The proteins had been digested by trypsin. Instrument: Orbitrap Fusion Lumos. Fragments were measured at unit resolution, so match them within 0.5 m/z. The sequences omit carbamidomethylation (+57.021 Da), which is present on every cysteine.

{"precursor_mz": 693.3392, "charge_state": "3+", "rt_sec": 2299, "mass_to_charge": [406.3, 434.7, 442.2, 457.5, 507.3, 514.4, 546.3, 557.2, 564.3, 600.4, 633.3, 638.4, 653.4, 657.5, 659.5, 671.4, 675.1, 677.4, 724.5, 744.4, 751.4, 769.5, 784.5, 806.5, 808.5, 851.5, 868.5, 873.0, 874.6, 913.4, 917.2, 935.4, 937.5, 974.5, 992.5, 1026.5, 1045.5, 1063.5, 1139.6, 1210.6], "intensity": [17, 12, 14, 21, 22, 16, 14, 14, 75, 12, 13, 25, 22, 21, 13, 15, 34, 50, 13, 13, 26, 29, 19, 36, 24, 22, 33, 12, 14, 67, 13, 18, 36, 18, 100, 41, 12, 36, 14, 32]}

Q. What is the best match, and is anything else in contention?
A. ENDTPLVVFAGEELGTGSSR
Chance of being right: 99%

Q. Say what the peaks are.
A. 406.3: y4; 434.7: b8^2; 442.2: b4-H2O; 507.3: y5; 546.3: y6-H2O; 557.2: b5; 564.3: y6; 653.4: b6-NH3; 677.4: y7; 751.4: b7-H2O; 769.5: b7; 806.5: y8; 851.5: y17-H2O^2 or b8-NH3; 868.5: b8; 935.4: y9; 992.5: y10; 1045.5: y11-H2O; 1063.5: y11; 1210.6: y12

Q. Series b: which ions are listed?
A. b5, b7 and b8.

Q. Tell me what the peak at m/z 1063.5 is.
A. At m/z 1063.5: y11, corresponding to the last 11 residues (AGEELGTGSSR), charge 1+.

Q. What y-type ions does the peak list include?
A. y4, y5, y6, y7, y8, y9, y10, y11 and y12.

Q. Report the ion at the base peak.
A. The ion y10 accounts for m/z 992.5: the last 10 residues (GEELGTGSSR), charge 1+.